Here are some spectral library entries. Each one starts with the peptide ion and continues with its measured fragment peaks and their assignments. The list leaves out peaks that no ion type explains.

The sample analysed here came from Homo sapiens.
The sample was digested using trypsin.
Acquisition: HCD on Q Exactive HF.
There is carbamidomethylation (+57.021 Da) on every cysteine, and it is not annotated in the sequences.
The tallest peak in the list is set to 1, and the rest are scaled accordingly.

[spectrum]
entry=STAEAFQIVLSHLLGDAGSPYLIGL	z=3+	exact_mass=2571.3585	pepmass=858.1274
m/z|RelativeIntensity|assignment
189.086|0.18|b2
189.123|0.61|y2
199.180|0.28|int LL-CO
201.087|0.15|int AE
227.175|0.23|int LL
233.129|1.00|int PY-CO
242.114|0.35|b3-H2O
261.124|0.85|int PY
272.124|0.17|int AEA
302.207|0.42|y3
348.157|0.15|int EAF
374.210|0.45|int PYL
389.167|0.21|b4
442.195|0.18|b5-H2O
460.203|0.24|b5
589.265|0.15|b6-H2O
607.274|0.19|b6
675.404|0.15|y6
735.329|0.20|b7
841.943|0.21|b16++
848.420|0.35|b8
930.469|0.12|b9-NH3
931.471|0.12|b9-NH3 iso1
940.484|0.26|b19-H2O++
947.476|0.31|b9
949.492|0.19|b19++
1044.550|0.12|y11-H2O
1079.554|0.13|b21++
1147.603|0.13|b11
1288.697|0.14|y13
1397.740|0.23|b13
1398.740|0.24|b13 iso1
1510.829|0.67|b14
1682.897|0.14|b16
1753.915|0.13|b17
1754.932|0.19|b17 iso1
1879.970|0.28|b19-H2O
1880.944|0.30|b19-NH3
1897.964|0.35|b19
1898.977|0.51|b19 iso1
How sure: confident, 99%

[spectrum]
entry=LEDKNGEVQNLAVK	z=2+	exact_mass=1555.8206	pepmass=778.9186
m/z|RelativeIntensity|assignment
129.102|1.00|y1-H2O
130.087|0.22|y1-NH3
147.113|0.58|y1
215.139|0.33|a2
228.134|0.13|int VQ
243.134|0.35|b2
244.130|0.38|int DK
246.182|0.32|y2
317.219|0.31|y3
358.163|0.23|b3
430.303|0.11|y4
544.345|0.15|y5
564.271|0.23|b10++
620.815|0.16|b11++
657.853|0.48|y12++
672.414|0.16|y6
713.864|0.12|y13-NH3++
722.384|0.14|y13++
769.909|0.23|precursor-H2O++
770.407|0.49|precursor-NH3++
771.480|0.22|y7
786.356|0.15|b7
885.428|0.18|b8
957.539|0.62|y9
1054.552|0.17|y10-NH3
1071.583|0.88|y10
1127.530|0.14|b10
1311.644|0.14|b12
1314.701|0.18|y12
How sure: confident, 99%

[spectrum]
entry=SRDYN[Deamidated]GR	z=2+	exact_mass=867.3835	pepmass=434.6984
m/z|RelativeIntensity|assignment
112.087|0.11|immonium R-NH3
158.092|0.15|y1-NH3
175.119|0.40|y1
215.114|0.06|y2-NH3
227.114|0.14|b2-NH3
232.140|1.00|y2
244.141|0.05|b2
330.142|0.06|y3-NH3
342.141|0.07|b3-NH3
347.168|0.15|y3
359.168|0.18|b3
382.673|0.06|y6-NH3++
425.690|0.14|precursor-H2O++
426.189|0.14|precursor-NH3++
510.230|0.17|y4
522.232|0.07|b4
625.261|0.15|y5
637.257|0.53|b5
694.280|0.06|b6
How sure: confident, 99%